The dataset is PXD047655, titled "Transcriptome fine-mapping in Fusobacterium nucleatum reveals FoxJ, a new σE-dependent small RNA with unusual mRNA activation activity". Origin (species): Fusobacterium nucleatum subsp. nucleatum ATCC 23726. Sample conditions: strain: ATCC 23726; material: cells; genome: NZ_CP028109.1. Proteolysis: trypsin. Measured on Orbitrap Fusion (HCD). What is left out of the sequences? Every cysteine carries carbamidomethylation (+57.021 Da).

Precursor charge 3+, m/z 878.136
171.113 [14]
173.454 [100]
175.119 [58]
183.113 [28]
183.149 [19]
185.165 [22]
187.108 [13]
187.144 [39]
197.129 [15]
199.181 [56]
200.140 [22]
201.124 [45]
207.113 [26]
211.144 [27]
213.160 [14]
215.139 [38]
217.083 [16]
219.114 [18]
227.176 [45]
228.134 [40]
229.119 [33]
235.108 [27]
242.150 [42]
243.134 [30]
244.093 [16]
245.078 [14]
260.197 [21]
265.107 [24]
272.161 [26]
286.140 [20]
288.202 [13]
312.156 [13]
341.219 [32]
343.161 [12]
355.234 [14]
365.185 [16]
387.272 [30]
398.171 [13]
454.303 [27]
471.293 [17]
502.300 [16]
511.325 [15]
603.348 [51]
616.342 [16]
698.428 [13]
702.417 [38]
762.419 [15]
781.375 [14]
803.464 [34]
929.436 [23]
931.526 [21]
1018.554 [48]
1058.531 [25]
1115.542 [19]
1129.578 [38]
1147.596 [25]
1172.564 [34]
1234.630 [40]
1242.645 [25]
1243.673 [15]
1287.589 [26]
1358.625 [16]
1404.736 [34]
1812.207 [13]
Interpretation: ILINLMTSQDVGLSESQTVTDVIR (confidence 99%)
Chemical formula: C112H194N30O40S
Matched intensity: 35%
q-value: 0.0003
Protein match: Cell division protein FtsZ (ftsZ, D5RBA6)
Position in protein: 257-280
Protein's organism: Fusobacterium nucleatum
Ions assigned: {"y1": 175.119, "a2": 199.181, "b2": 227.176, "y2": 288.202, "internal LIN": 341.219, "internal QDV": 343.161, "y3": 387.272, "b4": 454.303, "y4": 502.300, "y5": 603.348, "b6": 698.428, "y6": 702.417, "y7": 803.464, "y8": 931.526, "y9": 1018.554, "y10": 1147.596, "y11": 1234.630, "y13": 1404.736}